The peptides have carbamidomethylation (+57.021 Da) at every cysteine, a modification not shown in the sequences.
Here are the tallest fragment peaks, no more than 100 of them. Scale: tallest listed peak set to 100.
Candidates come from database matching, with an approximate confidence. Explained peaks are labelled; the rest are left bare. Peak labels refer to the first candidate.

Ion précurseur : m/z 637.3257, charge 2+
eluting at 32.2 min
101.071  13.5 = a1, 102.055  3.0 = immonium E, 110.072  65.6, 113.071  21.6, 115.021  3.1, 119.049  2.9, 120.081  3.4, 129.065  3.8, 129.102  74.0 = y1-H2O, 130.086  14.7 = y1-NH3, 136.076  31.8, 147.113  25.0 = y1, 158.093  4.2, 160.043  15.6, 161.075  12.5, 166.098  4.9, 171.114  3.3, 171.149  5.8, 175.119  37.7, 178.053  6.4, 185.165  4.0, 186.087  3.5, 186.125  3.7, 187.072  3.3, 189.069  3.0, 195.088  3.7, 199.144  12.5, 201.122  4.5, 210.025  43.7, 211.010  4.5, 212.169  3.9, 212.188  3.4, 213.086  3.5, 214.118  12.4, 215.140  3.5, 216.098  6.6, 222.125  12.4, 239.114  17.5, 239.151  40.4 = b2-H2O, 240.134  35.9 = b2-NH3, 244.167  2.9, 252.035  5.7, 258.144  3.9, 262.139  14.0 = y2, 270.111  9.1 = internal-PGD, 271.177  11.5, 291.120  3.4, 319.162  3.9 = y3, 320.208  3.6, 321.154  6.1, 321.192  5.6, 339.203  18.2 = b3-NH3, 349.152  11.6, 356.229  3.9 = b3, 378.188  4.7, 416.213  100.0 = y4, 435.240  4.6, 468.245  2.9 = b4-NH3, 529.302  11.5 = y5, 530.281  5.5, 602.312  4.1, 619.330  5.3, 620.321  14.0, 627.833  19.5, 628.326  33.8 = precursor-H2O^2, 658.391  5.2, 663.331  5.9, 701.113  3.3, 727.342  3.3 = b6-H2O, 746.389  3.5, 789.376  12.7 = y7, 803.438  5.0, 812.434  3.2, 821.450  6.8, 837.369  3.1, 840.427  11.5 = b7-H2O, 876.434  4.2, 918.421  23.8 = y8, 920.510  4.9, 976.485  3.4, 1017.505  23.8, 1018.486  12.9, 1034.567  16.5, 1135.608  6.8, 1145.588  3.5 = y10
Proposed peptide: QKVEMELPGDK, 0.99
Chemical formula: C54H92N14O19S | Mass error: -1.2 ppm | Share of listed intensity explained: 44% | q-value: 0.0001 | Observed mass: 1272.637 Da

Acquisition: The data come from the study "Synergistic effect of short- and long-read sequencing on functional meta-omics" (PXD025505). Conditions of this sample: organism: human gut metagenome; material: feces; clinical group: healthy; extract: protein fraction from sequential DNA/RNA/protein extraction, in-gel tryptic digest. Digestion enzyme: trypsin. For these measurements the instrument was Q Exactive HF.